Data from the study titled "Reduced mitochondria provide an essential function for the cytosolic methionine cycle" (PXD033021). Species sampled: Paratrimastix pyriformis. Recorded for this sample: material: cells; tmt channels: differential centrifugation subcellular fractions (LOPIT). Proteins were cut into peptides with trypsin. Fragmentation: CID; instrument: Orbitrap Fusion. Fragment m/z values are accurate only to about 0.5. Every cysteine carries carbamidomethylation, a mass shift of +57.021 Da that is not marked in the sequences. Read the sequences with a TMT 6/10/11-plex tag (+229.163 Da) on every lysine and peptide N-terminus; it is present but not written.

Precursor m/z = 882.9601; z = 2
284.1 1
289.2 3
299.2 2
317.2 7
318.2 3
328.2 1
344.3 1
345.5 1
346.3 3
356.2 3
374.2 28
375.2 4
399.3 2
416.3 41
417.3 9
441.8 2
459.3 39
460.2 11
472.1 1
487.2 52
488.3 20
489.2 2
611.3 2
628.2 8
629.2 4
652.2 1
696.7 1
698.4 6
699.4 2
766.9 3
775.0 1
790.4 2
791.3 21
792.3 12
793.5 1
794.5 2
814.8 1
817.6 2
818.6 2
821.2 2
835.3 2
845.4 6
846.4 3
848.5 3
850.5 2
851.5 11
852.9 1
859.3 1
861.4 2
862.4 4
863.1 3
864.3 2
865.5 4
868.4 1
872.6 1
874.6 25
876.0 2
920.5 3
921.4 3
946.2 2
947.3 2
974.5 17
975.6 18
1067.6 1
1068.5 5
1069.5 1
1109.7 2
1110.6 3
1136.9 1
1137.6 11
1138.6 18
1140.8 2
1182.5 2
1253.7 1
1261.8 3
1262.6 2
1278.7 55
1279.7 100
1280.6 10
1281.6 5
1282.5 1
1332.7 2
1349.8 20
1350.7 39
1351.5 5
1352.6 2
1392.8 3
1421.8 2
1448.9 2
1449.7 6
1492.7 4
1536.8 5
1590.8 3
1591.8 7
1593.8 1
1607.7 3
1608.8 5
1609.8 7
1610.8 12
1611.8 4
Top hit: SGIPNFQ(+0.98)YPDAAVR
Confidence in the match: confident, 99%
PTMs: deamidation on Q7
Calculated monoisotopic mass: 1763.9045 Da
Matched intensity: 49%
Bonds covered: 9 of 13
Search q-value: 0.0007
Protein match: Acetyl-CoA synthetase (PAPYR_1269, A0ABQ8UX06)
Species: Paratrimastix pyriformis
Order not shown by the fragments: P4-N5, P9-D10, A11-V13
Marked peaks: 1278.7 (y11) | 487.2 (b3) | 416.3 (y4) | 459.3 (a3) | 374.2 (b2) | 791.3 (y7) | 488.3 (b3 13C) | 1349.8 (b10) | 974.5 (b7) | 792.3 (y7 13C) | 1137.6 (b8) | 417.3 (y4 13C) | 628.2 (y6) | 317.2 (b1) | 698.4 (b5) | 845.4 (b6) | 375.2 (b2 13C) | 629.2 (y6 13C) | 346.3 (a2) | 356.2 (b2-H2O) | 289.2 (a1) | 1392.8 (a11) | 846.4 (b6 13C) | 920.5 (y8) | 1590.8 (b13) | 699.4 (b5 13C)